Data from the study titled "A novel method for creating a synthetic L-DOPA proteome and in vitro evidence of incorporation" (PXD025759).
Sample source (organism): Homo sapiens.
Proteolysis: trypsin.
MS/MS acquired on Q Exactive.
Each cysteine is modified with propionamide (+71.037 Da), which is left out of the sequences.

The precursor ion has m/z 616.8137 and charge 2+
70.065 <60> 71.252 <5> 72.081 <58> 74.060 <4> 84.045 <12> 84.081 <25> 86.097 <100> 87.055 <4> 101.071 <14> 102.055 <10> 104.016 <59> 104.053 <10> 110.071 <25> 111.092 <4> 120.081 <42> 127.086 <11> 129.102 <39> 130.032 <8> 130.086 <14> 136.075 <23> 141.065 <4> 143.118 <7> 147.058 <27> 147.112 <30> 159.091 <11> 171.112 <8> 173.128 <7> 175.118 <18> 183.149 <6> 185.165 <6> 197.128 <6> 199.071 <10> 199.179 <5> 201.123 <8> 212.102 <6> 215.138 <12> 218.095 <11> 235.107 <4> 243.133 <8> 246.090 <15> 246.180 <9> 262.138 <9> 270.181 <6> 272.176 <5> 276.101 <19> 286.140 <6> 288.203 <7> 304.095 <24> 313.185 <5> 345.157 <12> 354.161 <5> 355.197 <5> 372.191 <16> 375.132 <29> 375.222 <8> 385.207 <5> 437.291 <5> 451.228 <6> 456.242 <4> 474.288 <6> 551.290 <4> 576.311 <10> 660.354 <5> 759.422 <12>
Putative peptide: CEAVVADVLDK (prob. 99%)
Calculated monoisotopic mass: 1231.6118 Da
Precursor mass error: +0.8 ppm
Matched intensity: 46%
Protein: Peroxisomal multifunctional enzyme type 2 (HSD17B4, P51659)
Position in protein: 425-435
Species: Homo sapiens
Neutral mass: 1231.613 Da
Annotation: y1 +K at 147.112; y2 +D at 262.138; y3 +L at 375.222; y4 +V at 474.288; y6 +AD at 660.354; y7 +V at 759.422; b2 +CE at 304.095; b3 +A at 375.132; y1-H2O at 129.102; y1-NH3 at 130.086; a1 at 147.058; a2 at 276.101; internal-AVV at 270.181; internal-VAD at 286.140; internal-VVAD at 385.207; V immonium at 72.081; E-H2O immonium at 84.045; K-NH3 immonium at 84.081; L/I immonium at 86.097; E immonium at 102.055